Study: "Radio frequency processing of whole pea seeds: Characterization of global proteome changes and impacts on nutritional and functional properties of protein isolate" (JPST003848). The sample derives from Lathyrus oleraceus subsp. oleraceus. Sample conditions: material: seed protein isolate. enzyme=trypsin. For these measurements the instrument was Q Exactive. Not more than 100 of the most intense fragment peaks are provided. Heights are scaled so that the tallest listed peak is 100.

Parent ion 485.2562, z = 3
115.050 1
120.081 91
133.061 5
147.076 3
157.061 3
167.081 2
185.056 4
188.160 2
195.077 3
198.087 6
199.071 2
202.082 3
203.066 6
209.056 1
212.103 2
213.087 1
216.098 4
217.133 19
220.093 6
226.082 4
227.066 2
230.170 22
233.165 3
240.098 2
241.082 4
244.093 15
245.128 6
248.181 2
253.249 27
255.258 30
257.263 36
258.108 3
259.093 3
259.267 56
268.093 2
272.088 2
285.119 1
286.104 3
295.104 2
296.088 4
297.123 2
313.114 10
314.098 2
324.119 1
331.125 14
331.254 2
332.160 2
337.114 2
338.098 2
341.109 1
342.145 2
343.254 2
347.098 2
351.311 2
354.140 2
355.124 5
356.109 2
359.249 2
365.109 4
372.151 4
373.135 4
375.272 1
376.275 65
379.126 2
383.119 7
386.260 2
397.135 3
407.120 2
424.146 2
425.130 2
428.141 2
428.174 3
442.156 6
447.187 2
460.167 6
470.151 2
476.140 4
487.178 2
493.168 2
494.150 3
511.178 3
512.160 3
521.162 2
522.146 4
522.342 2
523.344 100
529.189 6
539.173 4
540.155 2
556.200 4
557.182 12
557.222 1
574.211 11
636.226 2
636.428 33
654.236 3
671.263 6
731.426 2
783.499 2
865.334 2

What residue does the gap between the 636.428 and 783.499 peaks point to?
The residue mass of phenylalanine (F) is 147.068, which matches the gap of 147.071.

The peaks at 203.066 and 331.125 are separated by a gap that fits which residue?
Gap of 128.059 observed, consistent with residue mass 128.059 for glutamine (Q).

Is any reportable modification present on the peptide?
Yes, it is modified: a TMT 6/10/11-plex tag on K10.

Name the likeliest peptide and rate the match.
SDQENPFIFK(tmt)
Est. probability: 0.99
Lower-ranked matches: -

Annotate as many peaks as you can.
| m/z | ion |
|---|---|
| 120.081 | F immonium |
| 185.056 | b2-H2O |
| 203.066 | b2 |
| 212.103 | internal NP |
| 216.098 | internal DQ-CO |
| 217.133 | internal PF-CO |
| 230.170 | cleaved tag |
| 240.098 | internal QE-H2O |
| 244.093 | internal DQ |
| 245.128 | internal PF |
| 258.108 | internal QE |
| 313.114 | b3-H2O |
| 314.098 | b3-NH3 |
| 331.125 | b3 |
| 354.140 | internal QEN-H2O |
| 355.124 | internal DQE-H2O |
| 359.249 | y1-NH3 |
| 372.151 | internal QEN |
| 373.135 | internal DQE |
| 376.275 | y1 |
| 442.156 | b4-H2O |
| 460.167 | b4 |
| 487.178 | internal DQEN |
| 523.344 | y2 |
| 556.200 | b5-H2O |
| 557.182 | b5-NH3 |
| 574.211 | b5 |
| 636.428 | y3 |
| 654.236 | b6-NH3 |
| 671.263 | b6 |
| 783.499 | y4 |